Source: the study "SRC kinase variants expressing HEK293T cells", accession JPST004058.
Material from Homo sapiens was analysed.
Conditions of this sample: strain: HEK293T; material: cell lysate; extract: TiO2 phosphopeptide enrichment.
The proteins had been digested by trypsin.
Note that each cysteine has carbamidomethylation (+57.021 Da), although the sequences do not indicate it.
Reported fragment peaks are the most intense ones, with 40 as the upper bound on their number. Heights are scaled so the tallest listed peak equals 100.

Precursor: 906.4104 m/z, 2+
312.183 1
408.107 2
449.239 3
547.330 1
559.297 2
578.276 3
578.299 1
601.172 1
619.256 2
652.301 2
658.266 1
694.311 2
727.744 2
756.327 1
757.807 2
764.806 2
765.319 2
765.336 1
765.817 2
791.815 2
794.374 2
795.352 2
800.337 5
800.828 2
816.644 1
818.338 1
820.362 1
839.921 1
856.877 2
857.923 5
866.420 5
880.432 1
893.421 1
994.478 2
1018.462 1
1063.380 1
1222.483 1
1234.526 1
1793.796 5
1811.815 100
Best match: VLAQYY(ph)TVTDEHHR (0.75) / VLAQY(ph)YTVTDEHHR (0.25)
Protein: Cell growth-regulating nucleolar protein (LYAR, Q9NX58)
Species: Homo sapiens
Peak identities, assuming the first: y_2 at 312.18; y_3 at 449.24; y_4 at 578.28; y_9(2+) at 619.26; y_11(2+) at 764.81; y_12-NH3(2+) at 791.82; y_12(2+) at 800.34; b_6 at 818.34; y_13(2+) at 856.88; y_7 at 893.42; y_8 at 994.48; b_8 at 1018.46; b_10 at 1234.53; parent at 1811.82